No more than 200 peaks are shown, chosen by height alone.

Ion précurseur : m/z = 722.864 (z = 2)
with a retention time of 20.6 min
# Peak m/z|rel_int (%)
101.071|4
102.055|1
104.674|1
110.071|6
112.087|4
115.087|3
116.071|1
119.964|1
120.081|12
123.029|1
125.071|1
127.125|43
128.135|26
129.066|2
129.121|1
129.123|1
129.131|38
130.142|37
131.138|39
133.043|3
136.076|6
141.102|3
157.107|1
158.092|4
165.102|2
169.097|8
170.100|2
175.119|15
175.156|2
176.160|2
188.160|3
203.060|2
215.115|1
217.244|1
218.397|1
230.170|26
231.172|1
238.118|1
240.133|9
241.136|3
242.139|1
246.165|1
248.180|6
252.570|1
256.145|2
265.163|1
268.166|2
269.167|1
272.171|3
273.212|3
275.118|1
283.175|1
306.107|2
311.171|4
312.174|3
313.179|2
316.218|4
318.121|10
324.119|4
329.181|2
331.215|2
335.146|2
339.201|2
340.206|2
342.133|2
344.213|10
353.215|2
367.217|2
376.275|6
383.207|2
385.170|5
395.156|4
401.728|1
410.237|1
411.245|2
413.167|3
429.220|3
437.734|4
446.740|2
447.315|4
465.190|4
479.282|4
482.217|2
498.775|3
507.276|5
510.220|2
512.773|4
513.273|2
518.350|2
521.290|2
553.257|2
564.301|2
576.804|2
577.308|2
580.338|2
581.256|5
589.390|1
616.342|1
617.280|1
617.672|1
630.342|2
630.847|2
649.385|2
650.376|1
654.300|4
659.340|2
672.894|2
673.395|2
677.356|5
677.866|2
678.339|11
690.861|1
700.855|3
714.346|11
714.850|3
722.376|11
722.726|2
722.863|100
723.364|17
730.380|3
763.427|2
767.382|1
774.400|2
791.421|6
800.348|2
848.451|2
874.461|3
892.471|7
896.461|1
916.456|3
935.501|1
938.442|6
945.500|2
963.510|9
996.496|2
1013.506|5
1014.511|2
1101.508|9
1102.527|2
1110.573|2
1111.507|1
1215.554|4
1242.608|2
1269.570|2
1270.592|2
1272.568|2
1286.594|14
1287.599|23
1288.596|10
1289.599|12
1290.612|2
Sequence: [TMT6plex]-NYGNLTAFC[Carbamidomethyl]R
Posterior probability: 99%
Explained intensity: 63%; Bonds covered: 9 of 9; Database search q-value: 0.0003; Taxon: Gallus gallus; Precursor neutral mass: 1443.713 Da; Order not fixed by the main ion series: none
Identified fragments:
immonium R-NH3	112.09
immonium F	120.08
reporter	127.13
reporter	128.14
reporter	129.13
reporter	130.14
reporter	131.14
immonium C(cam)	133.04
immonium Y	136.08
y1-H2O	157.11
y1-NH3	158.09
y1	175.12
cleaved tag	230.17
cleaved tag isotope	231.17
int. NLT-H2O	311.17
a1	316.22
y2-NH3	318.12
int. NLT	329.18
y2	335.15
b1	344.21
y3-NH3	465.19
a2	479.28
y3	482.22
b2	507.28
y4	553.26
b3	564.30
y5	654.30
b4	678.34
prec-NH3^2+	714.35
prec-NH3^2+ isotope	714.85
prec^2+	722.86
prec^2+ isotope	723.36
a5	763.43
y6	767.38
b5-NH3	774.40
b5	791.42
b6-H2O	874.46
b6	892.47
y8	938.44
b7-H2O	945.50
b7	963.51
y9	1101.51
b8	1110.57
a9	1242.61
b9	1270.59

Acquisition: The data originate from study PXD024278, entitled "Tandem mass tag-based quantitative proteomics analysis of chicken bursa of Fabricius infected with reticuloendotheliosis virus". The biological material was derived from Gallus gallus. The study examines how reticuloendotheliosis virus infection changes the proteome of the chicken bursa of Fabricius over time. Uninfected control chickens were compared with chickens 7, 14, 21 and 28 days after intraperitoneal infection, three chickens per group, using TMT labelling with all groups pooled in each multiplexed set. Experimental condition: strain: specific-pathogen-free chicken; material: bursa of Fabricius; fraction: 5. Proteins were subjected to digestion with trypsin. Mass spectrometer: Q Exactive Plus. Fragmentation method: HCD.